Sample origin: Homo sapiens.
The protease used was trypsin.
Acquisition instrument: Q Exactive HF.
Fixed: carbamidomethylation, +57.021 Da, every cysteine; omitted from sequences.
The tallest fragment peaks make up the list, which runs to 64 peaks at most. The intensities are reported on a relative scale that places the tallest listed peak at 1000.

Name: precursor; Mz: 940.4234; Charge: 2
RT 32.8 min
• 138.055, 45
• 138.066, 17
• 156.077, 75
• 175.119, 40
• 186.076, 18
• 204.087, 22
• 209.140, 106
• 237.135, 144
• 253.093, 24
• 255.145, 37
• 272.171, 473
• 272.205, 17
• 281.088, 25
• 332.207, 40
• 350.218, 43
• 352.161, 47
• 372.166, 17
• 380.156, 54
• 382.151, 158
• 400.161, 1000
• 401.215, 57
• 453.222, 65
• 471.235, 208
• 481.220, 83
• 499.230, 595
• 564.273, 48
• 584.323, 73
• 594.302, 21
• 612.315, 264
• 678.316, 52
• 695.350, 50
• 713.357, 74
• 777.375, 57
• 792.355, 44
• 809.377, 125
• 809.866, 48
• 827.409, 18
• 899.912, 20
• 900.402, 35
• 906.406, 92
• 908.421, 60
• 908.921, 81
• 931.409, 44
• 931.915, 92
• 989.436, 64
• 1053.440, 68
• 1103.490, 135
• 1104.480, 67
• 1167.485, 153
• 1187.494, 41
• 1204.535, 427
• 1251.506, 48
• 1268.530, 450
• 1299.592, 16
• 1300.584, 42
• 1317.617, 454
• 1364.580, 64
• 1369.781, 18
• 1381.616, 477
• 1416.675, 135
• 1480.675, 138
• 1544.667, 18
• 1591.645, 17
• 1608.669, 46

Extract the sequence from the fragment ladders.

The precursor's neutral mass is 1878.832 Da, given m/z 940.4234 and charge 2+.

y series, read from the C-terminus, beginning at water plus a proton (19.018):
y1 175.119: +156.101 = R
y2 272.171: +97.052 = P
y3 401.215: +129.044 = E
y4 564.273: +163.058 = Y
y5 678.316: +114.043 = N
y6 792.355: +114.039 = N
y7 906.406: +114.051 = N
y8 1053.440: +147.034 = M(+15.99)
y9 1167.485: +114.045 = N
y10 1268.530: +101.045 = T
y11 1381.616: +113.086 = L/I
y12 1480.675: +99.059 = V
The last y ion falls 399.16 short of MH+, which corresponds to residues left unassigned

With a proton (1.007) as the starting point, the b ladder from the N-terminus reads:
b 400.161: +399.154 = residues left unassigned
b 499.230: +99.069 = V
b 612.315: +113.085 = L/I
b 713.357: +101.042 = T
b 827.409: +114.052 = N
b 1608.669: +781.260 = residues left unassigned
Last b -> MH+ - H2O (whole peptide): 253.16 = a gap, perhaps P + R

Together the steps give <399.154>VLTNM[+15.9949]NNNYEPR, with each open stretch written as its mass. Read L as L or I.

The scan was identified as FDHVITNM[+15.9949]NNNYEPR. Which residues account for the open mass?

- FDH: calculated 399.154, observed 399.154
Its calculated mass is 1878.832 Da, and the precursor gives 1878.832.

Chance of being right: 99%
Fragment matches: 175.12 is y1+, 272.17 is y2+, 401.22 is y3+, 564.27 is y4+, 678.32 is y5+, 792.36 is y6+, 906.41 is y7+, 1053.44 is y8+, 1167.49 is y9+, 1268.53 is y10+, 1381.62 is y11+, 1480.68 is y12+, 809.38 is y13++, 400.16 is b3+, 499.23 is b4+, 612.32 is b5+, 713.36 is b6+, 827.41 is b7+, 1608.67 is b13+, 255.15 is y2-NH3+, 989.44 is y8-CH4SO+, 1103.49 is y9-CH4SO+, 1204.54 is y10-CH4SO+, 1251.51 is y10-NH3+, 1317.62 is y11-CH4SO+, 1364.58 is y11-NH3+, 777.38 is y13-CH4SO++, 382.15 is b3-H2O+, 481.22 is b4-H2O+, 594.30 is b5-H2O+, 695.35 is b6-H2O+, 1544.67 is b13-CH4SO+, 1591.65 is b13-NH3+, 372.17 is a3+, 471.24 is a4+, 584.32 is a5+, 908.42 is precursor-CH4SO++, 931.41 is precursor-H2O++, 931.92 is precursor-NH3++, 209.14 is int HV-CO, 237.14 is int HV, 253.09 is int DH, 350.22 is int HVI, 352.16 is int DHV, 908.92 is precursor-CH4SO++ iso1